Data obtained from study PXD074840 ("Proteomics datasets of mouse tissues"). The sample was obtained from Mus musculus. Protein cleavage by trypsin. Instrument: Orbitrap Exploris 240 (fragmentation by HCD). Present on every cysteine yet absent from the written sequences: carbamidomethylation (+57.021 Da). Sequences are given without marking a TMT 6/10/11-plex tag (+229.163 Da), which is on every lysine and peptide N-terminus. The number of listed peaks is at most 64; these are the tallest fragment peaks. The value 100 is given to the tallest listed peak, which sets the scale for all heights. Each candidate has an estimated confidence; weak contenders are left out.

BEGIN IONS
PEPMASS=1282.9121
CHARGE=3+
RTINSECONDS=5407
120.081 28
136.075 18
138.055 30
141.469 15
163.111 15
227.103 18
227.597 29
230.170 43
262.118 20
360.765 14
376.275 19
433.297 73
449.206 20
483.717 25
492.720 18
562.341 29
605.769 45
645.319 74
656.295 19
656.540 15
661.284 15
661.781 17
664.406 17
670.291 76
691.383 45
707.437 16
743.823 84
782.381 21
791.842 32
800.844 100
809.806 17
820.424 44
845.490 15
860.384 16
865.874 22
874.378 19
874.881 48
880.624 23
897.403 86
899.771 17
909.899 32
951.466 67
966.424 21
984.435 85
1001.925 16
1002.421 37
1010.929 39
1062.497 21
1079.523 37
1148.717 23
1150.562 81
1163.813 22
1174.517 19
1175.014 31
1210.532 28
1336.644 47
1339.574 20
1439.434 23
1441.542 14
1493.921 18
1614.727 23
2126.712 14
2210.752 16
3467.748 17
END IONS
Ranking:
1) WNDHDSPEEFNFASDVLDYWAQMEEEGK	almost certain, 99%
Intensity explained: 78%; Species: Mus musculus; Neutral mass: 3845.714 Da; Stretches of unproven order: W1-D3, P7-E8, S14-D15, V16-L17
Fragment annotation:
ion	m/z
F immonium	120.081
Y immonium	136.075
int(PE)	227.103
intact tag	230.170
int(FN)	262.118
y1	376.275
y2	433.297
b5++	449.206
b6-H2O++	483.717
b6++	492.720
y3	562.341
b8++	605.769
b3	645.319
b9-H2O++	661.284
b9-NH3++	661.781
b9++	670.291
y4	691.383
b10++	743.823
b4	782.381
b11-H2O++	791.842
b11++	800.844
y5	820.424
b12-NH3++	865.874
b12++	874.378
b5	897.403
b13++	909.899
y6	951.466
b6-H2O	966.424
b6	984.435
b15-H2O++	1001.925
b15-NH3++	1002.421
b15++	1010.929
y7-NH3	1062.497
y7	1079.523
y8	1150.562
b18++	1174.517
b18++ 13C	1175.014
b8	1210.532
y9	1336.644
b9	1339.574
y11	1614.727